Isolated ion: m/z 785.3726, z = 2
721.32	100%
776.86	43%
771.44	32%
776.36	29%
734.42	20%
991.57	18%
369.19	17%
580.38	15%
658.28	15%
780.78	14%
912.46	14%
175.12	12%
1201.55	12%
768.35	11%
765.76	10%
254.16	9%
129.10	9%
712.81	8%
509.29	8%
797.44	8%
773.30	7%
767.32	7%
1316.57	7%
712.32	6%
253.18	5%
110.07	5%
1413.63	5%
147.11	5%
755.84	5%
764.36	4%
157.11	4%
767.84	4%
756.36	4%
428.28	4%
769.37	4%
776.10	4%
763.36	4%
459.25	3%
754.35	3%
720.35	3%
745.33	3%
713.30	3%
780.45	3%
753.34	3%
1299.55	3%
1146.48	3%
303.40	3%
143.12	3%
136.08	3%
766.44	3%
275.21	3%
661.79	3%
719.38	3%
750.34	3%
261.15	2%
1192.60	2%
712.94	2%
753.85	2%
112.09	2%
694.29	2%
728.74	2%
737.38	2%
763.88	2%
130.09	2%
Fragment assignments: {"776.86": "p-17^2+", "776.36": "p-18^2+", "369.19": "b3", "658.28": "b6", "912.46": "y7", "1201.55": "y10", "254.16": "b2", "129.10": "y1-18", "797.44": "y6", "773.30": "b7", "1316.57": "y11", "712.32": "b12^2+", "1413.63": "y12", "147.11": "y1", "1299.55": "y11-17", "136.08": "imm. Y", "661.79": "b11^2+", "112.09": "imm. R-17", "130.09": "y1-17"}
Best candidate: RPDSSDDRYVMTK (confidence 99%)
Modifications: none | Formula: C64H104N20O24S | Precursor error: +3.4 ppm | Backbone bonds with an ion: 7 of 12 | Protein: Zinc finger RNA-binding protein (ZFR, Q96KR1) | Protein positions: 718-730 | Protein's organism: Homo sapiens | Precursor neutral mass: 1568.731 Da

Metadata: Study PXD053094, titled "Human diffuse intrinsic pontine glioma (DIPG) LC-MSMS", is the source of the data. Sample species: Homo sapiens. Digested with trypsin. For these measurements the instrument was Q Exactive HF and fragmentation was done by HCD.